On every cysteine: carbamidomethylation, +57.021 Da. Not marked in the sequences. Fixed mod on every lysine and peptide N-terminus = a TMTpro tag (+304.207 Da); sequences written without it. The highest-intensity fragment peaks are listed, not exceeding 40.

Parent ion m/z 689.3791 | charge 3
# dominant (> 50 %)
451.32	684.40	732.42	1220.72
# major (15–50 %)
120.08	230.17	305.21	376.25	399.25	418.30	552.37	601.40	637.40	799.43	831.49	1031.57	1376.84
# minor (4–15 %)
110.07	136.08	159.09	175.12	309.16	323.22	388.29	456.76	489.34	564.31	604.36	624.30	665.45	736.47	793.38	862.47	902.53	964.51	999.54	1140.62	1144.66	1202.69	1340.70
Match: APPNISDMEAVWK - very strong, 99%
Modified residues: only the fixed ones; Chemical formula: C81[13C]14H150N18[15N]4O26S; Error: -0.4 ppm; Bond coverage: 6 of 12; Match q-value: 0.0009; Protein's organism: Mus musculus; Precursor neutral mass: 2065.115 Da; Termini: one end was not made by the enzyme; Residues whose order the peaks leave open: P2-N4, I5-D7, M8-A10
Assigned peaks: 159.09 is W immonium, 305.21 is cleaved tag, 309.16 is int. PPN, 376.25 is b1, 451.32 is y1, 624.30 is int. PPNISD, 637.40 is y2, 684.40 is b4, 736.47 is y3, 999.54 is b7

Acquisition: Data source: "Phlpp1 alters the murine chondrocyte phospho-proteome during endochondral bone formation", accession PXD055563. Taxon: Mus musculus. Experimental condition: material: chondrocytes; extract: total protein (unenriched); fraction: 06. Digestion: trypsin. Instrument used: Orbitrap Fusion Lumos.